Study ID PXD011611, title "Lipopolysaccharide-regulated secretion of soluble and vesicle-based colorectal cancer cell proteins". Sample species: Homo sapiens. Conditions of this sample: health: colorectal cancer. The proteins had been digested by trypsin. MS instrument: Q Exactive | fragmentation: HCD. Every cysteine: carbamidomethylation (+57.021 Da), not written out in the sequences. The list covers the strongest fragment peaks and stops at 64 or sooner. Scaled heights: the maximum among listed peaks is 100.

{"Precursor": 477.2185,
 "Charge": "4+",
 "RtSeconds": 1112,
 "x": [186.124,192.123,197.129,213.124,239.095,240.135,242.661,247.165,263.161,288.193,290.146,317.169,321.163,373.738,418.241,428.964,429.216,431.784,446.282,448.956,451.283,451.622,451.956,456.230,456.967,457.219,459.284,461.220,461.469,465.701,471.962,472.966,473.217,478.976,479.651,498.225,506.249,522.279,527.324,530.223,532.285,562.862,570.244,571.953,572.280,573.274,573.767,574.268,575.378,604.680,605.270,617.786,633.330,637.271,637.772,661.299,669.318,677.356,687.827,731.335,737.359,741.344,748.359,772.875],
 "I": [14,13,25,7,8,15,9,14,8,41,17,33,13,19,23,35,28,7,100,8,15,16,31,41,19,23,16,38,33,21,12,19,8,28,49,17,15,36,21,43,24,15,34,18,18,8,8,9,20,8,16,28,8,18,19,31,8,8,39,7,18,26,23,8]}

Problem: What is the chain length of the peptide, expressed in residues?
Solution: Residues: 15.

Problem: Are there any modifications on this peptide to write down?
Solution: Yes: oxidation on M1 and oxidation on M6.

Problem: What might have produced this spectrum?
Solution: M(ox)REHVM(ox)NEVDTNKDR
Estimated confidence: secure
Lower-ranked matches: -

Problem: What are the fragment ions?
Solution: b8++ 530.22, prec-CH4SO++++ 461.22, internal-REHV 522.28, b4 570.24, y5++ 317.17, prec-CH4SO++++ isotope 461.47, y4 532.29, y3 418.24, y6 748.36, b7++ 465.70, b10++ isotope 637.77, prec-NH3++++ 472.97, b10++ 637.27, y2 290.15, b4-CH4SO 506.25, b5 669.32, prec-NH3++++ isotope 473.22, y5 633.33, y6-NH3 731.34

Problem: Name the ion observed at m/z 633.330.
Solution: Identity of m/z 633.330: y5 - the last 5 residues (TNKDR), charge 1+.